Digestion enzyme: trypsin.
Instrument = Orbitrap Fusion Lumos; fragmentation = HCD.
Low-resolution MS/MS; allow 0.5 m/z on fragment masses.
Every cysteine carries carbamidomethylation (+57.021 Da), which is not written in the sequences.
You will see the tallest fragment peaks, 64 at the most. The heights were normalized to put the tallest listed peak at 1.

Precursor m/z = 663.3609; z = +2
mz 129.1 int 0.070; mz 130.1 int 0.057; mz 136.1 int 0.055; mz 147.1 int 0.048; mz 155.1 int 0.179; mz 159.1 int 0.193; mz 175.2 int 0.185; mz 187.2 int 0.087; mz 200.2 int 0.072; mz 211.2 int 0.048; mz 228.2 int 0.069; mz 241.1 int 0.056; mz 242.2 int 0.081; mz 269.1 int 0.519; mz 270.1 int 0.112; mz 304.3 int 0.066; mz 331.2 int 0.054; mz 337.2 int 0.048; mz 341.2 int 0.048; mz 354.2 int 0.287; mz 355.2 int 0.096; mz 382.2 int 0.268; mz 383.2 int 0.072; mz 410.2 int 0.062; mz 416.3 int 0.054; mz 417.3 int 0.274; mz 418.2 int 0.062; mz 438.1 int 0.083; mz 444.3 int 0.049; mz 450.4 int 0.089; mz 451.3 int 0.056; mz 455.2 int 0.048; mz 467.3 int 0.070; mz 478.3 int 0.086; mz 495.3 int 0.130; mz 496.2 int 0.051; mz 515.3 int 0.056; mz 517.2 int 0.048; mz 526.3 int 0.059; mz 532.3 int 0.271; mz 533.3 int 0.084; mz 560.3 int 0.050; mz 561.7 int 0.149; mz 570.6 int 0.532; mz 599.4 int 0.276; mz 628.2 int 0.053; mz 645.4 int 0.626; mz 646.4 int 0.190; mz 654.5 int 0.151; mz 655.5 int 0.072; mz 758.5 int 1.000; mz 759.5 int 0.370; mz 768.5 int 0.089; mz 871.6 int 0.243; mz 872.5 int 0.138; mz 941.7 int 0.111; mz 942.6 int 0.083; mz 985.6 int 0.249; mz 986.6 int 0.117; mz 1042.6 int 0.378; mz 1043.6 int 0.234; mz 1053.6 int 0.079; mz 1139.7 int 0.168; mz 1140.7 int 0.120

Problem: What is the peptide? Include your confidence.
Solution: DAPGNILLDLER
Estimated confidence: 99%

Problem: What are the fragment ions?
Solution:
159.1 a2
175.2 y1
187.2 b2
304.3 y2
341.2 b4
417.3 y3
418.2 y3+i
438.1 b5-NH3
455.2 b5
515.3 y4-NH3
532.3 y4
533.3 y4+i
570.6 y10²⁺
645.4 y5
646.4 y5+i
654.5 p-H2O²⁺
758.5 y6
759.5 y6+i
871.6 y7
872.5 y7+i
985.6 y8
986.6 y8+i
1042.6 y9
1043.6 y9+i
1139.7 y10
1140.7 y10+i

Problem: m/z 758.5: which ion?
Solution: The peak at m/z 758.5 belongs to y6, i.e. the last 6 residues (LLDLER), charge 1+.

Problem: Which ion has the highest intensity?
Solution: m/z 758.5 corresponds to y6, i.e. the last 6 residues (LLDLER), charge 1+.